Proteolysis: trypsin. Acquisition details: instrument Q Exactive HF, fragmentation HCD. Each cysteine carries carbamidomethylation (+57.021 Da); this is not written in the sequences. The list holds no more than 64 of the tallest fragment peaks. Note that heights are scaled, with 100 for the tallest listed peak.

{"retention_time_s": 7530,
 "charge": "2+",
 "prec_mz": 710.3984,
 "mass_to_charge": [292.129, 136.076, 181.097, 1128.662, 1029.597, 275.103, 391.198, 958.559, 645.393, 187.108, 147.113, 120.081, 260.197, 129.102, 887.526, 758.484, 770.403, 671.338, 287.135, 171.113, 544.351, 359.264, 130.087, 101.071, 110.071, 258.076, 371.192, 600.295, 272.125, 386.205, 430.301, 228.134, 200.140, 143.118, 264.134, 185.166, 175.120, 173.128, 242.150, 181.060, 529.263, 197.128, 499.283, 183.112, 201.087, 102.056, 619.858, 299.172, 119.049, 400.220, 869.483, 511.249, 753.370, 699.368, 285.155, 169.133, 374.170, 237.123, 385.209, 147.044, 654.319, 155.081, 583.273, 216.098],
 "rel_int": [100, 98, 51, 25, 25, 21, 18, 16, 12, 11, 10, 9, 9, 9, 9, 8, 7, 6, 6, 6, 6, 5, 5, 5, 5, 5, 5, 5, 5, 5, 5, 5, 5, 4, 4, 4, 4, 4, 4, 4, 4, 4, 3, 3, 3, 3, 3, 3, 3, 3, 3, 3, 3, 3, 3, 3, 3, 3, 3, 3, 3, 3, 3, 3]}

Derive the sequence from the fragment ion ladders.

The uncharged mass of the precursor at m/z 710.3984 (2+) is 1418.782 Da.

With water plus a proton (19.018) as the starting point, the y ladder from the C-terminus reads:
y1 147.113: +128.095 = K
y2 260.197: +113.084 = L/I
y3 359.264: +99.067 = V
y4 430.301: +71.037 = A
y5 544.351: +114.050 = N
y6 645.393: +101.042 = T
y7 758.484: +113.091 = L/I
y8 887.526: +129.042 = E
y9 958.559: +71.033 = A
y10 1029.597: +71.038 = A
y11 1128.662: +99.065 = V
Last y ion to MH+: 291.13 = a mass that would fit Q + Y

For the b series, read from the N-terminus and start from a proton (1.007):
b2 292.129: +291.122 = a mass that would fit Q + Y
b3 391.198: +99.069 = V

That gives {291.122}VAAELTNAVLK; these steps do not settle the rest. I and L are not distinguished.

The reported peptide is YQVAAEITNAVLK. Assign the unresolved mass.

291.122 = YQ (calculated 291.122)
Peptide mass: 1418.777 Da (calculated).

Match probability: 99%
Ions assigned:
imm(Q)	101.071
imm(E)	102.056
y1-18	129.102
y1-17	130.087
imm(Y)	136.076
VA-28 internal	143.118
y1	147.113
VA internal	171.113
QV-28 internal	200.140
AE internal	201.087
TN internal	216.098
QV internal	228.134
VAA internal	242.150
y2	260.197
a2	264.134
AAE internal	272.125
b2-17	275.103
NAV internal	285.155
TNA internal	287.135
b2	292.129
QVA internal	299.172
y3	359.264
VAAE internal	371.192
b3-17	374.170
AAEI internal	385.209
TNAV internal	386.205
b3	391.198
ITNA internal	400.220
y4	430.301
y5	544.351
y12-18(2+)	619.858
y6	645.393
y7	758.484
y8	887.526
y9	958.559
y10	1029.597
y11	1128.662